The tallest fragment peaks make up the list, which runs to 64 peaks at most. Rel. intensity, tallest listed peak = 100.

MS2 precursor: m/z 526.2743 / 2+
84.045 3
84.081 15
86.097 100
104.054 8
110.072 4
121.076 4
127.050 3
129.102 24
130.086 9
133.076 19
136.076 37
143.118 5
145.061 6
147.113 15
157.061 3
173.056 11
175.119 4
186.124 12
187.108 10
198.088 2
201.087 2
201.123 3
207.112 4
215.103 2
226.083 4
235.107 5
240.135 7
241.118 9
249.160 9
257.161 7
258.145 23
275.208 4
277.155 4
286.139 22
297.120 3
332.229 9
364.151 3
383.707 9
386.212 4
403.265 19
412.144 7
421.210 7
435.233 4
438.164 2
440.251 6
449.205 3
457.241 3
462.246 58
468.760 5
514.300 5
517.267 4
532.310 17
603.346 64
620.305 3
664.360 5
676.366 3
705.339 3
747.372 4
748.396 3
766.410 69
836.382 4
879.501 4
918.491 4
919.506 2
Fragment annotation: y1 (147.113) | y2 (275.208) | y3 (332.229) | y4 (403.265) | y5 (532.310) | y6 (603.346) | y7 (766.410) | y7(2+) (383.707) | y8 (879.501) | y8(2+) (440.251) | y9(2+) (468.760) | b2 (173.056) | b3 (286.139) | b4 (449.205) | y1-18 (129.102) | y1-17 (130.086) | y5-18 (514.300) | y7-18 (748.396) | a2 (145.061) | a3 (258.145) | a4 (421.210) | parent-18(2+) (517.267) | int(GK) (186.124) | int(AE) (201.087) | int(YA-28) (207.112) | int(YA) (235.107) | int(LY-28) (249.160) | int(AGK) (257.161) | int(LY) (277.155) | int(YAE) (364.151) | imm(E-18) (84.045) | imm(K-17) (84.081) | imm(L/I) (86.097) | imm(Y) (136.076)
Peptide call: N[Deamidated]GLYAEAGKK [high, 99%]
PTMs: deamidation on N1
Formula: C46H74N12O16
Calculated mass: 1050.5346 Da
Explained intensity: 73%
Backbone bonds with an ion: 9 of 9
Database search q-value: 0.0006
Protein match: Glucose-6-phosphate isomerase (pgi, D8DW79)
Taxon: Segatella baroniae
Observed mass: 1050.534 Da

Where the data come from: Taxon: Segatella baroniae B14. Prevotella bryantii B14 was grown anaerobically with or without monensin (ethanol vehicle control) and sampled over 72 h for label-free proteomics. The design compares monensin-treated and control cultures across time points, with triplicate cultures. Sample details: strain: B14; material: cells; medium: M2-B. Proteins were proteolysed with trypsin. The instrument in this experiment was Q Exactive HF; ions were fragmented by HCD.